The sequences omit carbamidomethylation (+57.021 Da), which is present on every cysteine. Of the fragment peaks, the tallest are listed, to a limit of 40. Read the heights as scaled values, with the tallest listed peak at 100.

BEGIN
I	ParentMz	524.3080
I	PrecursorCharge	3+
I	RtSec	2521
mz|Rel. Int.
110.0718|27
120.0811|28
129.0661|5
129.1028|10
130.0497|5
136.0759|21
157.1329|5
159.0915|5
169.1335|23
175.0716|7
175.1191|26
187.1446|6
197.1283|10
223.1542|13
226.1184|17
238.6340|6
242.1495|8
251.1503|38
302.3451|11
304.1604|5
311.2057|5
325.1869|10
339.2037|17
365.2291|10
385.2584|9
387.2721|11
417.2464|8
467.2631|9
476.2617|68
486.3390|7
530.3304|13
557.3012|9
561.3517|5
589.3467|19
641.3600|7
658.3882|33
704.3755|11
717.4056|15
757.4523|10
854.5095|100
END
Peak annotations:
- 175.1191: y1
- 304.1604: y2
- 417.2464: y3
- 530.3304: y4
- 658.3882: y5
- 757.4523: y6
- 854.5095: y7
- 251.1503: b2
- 476.2617: b4
- 238.6340: b4²⁺
- 589.3467: b5
- 717.4056: b6
- 641.3600: y5-NH3
- 223.1542: a2
- 561.3517: a5
- 169.1335: int. PV-CO
- 197.1283: int. PV
- 226.1184: int. PQ
- 242.1495: int. QI
- 325.1869: int. QPV
- 339.2037: int. LPQ
- 467.2631: int. PQIQ
- 110.0718: imm(H)
What it could be:
  HLPQIQPVQLLER - very strong, 99%
Calculated mass: 1569.8991 Da
Mass error: +1.9 ppm
Intensity explained: 75%
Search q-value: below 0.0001
Species: Giardia duodenalis
Stretches of unproven order: H1-L2, P3-Q4

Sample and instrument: The sample was prepared from Giardia duodenalis assemblage B. Protease: trypsin. Precursors were fragmented using HCD; instrument: Q Exactive HF.